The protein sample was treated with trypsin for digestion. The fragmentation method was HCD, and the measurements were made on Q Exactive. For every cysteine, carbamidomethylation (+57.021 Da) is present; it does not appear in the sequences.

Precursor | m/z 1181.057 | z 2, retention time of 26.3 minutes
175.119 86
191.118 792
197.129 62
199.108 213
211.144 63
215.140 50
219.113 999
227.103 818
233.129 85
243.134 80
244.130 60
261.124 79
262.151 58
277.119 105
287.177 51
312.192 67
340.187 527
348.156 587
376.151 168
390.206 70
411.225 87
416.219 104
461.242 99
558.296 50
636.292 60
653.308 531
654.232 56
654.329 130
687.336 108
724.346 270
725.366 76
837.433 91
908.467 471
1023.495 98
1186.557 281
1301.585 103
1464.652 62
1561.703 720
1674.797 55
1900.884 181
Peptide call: AFELPELPYDYDALAPYMSR, 0.99
Modifications: none; Elemental formula: C110H157N23O33S; Matched intensity: 91%; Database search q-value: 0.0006; Residues the ladder does not order: A1-F2, P16-M18
Identified fragments:
175.119: y1
191.118: a2
199.108: internal PE-CO
211.144: internal LP
215.140: internal EL-CO
219.113: b2
227.103: internal PE
233.129: internal PY-CO
243.134: internal EL
261.124: internal PY
262.151: y2
277.119: internal FE
340.187: internal ELP
348.156: b3
376.151: internal PYD
390.206: internal FEL
461.242: b4
558.296: b5
653.308: y5
687.336: b6
724.346: y6
837.433: y7
908.467: y8
1023.495: y9
1186.557: y10
1301.585: y11
1464.652: y12
1561.703: y13
1674.797: y14
1900.884: y16